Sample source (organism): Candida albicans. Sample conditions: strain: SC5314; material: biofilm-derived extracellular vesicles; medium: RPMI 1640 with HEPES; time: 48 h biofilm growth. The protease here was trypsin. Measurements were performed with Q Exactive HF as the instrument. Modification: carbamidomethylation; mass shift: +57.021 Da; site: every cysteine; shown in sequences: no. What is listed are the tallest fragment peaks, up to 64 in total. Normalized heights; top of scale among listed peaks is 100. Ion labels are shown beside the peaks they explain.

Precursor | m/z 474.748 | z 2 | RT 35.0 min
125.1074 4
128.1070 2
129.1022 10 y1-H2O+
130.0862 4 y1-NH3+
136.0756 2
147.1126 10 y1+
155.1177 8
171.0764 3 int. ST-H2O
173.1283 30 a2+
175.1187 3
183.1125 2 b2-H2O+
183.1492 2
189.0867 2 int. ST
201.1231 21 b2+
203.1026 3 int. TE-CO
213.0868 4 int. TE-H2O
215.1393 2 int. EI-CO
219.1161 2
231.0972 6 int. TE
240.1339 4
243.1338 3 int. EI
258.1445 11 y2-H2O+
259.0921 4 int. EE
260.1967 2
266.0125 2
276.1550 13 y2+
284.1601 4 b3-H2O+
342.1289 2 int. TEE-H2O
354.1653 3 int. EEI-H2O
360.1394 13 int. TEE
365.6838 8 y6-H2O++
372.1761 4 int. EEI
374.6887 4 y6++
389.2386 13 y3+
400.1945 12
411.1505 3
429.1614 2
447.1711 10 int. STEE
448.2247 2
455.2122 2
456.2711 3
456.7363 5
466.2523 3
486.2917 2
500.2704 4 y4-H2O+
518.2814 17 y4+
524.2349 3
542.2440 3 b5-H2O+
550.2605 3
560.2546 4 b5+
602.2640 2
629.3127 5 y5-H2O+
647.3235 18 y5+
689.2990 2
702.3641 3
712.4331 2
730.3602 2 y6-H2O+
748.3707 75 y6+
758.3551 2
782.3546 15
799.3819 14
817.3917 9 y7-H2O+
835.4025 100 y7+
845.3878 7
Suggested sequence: LSTEEIEK
Estimated probability: 99%
Chemical formula: C40H69N9O17; Calculated monoisotopic mass: 947.4811 Da; Matched intensity: 78%; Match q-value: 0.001; Stretches of unproven order: none